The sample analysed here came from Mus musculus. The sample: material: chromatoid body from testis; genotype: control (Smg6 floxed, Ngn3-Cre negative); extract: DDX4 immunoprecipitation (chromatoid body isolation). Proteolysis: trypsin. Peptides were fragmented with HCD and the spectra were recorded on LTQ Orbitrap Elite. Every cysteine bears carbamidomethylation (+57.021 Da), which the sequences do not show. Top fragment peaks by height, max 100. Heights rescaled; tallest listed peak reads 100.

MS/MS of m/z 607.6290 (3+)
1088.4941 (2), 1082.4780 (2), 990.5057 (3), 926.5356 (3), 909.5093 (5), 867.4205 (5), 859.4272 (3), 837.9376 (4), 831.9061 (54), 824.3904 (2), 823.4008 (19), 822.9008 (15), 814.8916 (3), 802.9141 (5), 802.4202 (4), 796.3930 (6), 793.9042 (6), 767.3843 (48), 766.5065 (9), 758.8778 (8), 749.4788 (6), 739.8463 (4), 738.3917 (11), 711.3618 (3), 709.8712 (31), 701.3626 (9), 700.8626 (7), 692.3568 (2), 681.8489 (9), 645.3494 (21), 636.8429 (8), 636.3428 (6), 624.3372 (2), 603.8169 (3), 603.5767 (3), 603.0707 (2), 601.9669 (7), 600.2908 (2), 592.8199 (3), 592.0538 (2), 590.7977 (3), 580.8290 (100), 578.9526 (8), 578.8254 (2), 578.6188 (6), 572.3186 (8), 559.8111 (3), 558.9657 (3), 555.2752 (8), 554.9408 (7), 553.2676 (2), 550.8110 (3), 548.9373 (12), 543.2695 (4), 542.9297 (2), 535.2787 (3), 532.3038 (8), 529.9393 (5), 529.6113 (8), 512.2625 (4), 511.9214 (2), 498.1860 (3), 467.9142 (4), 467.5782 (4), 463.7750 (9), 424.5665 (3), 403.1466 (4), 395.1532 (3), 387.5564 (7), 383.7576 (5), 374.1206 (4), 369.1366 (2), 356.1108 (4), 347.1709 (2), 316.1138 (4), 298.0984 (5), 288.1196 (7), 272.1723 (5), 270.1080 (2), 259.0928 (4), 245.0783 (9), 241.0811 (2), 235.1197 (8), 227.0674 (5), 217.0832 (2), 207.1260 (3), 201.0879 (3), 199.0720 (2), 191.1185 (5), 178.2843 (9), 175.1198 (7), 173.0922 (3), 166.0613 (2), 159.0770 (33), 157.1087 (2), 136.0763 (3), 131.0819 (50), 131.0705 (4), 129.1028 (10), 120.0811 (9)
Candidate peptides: {"SAEDEEPHCPLKRPR": "high, 99%"}
Mods: only the fixed ones; Monoisotopic mass: 1819.8635 Da; Matched intensity: 73%; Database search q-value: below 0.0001; Protein match: HDGF like 1 (Hdgfl1, Q2VPR5); Species: Mus musculus; Precursor neutral mass: 1819.865 Da; Order not shown by the fragments: P10-R13
Peak annotations: y1 (175.1198) | y2 (272.1723) | y6 (766.5065) | y6++ (383.7576) | y7 (926.5356) | y7++ (463.7750) | y8++ (532.3038) | y9++ (580.8290) | y10++ (645.3494) | y11++ (709.8712) | y12++ (767.3843) | y13++ (831.9061) | y13+++ (554.9408) | y14++ (867.4205) | y14+++ (578.6188) | b2 (159.0770) | b3 (288.1196) | b4 (403.1466) | y1-H2O (157.1087) | y6-NH3 (749.4788) | y7-NH3 (909.5093) | y9-NH3++ (572.3186) | y10-H2O++ (636.3428) | y10-NH3++ (636.8429) | y11-H2O++ (700.8626) | y11-NH3++ (701.3626) | y12-NH3++ (758.8778) | y13-H2O++ (822.9008) | y13-NH3++ (823.4008) | b3-H2O (270.1080) | a2 (131.0819) | internal AE-CO (173.0922) | internal AE (201.0879) | internal PH-CO (207.1260) | internal ED-CO (217.0832) | internal ED-H2O (227.0674) | internal PH (235.1197) | internal EE-H2O (241.0811) | internal ED (245.0783) | internal EE (259.0928) | internal HC (298.0984) | internal AED (316.1138) | internal EDE-H2O (356.1108) | internal EDE (374.1206) | internal PHC (395.1532) | y13+++ isotope (555.2752) | y14+++ isotope (578.9526)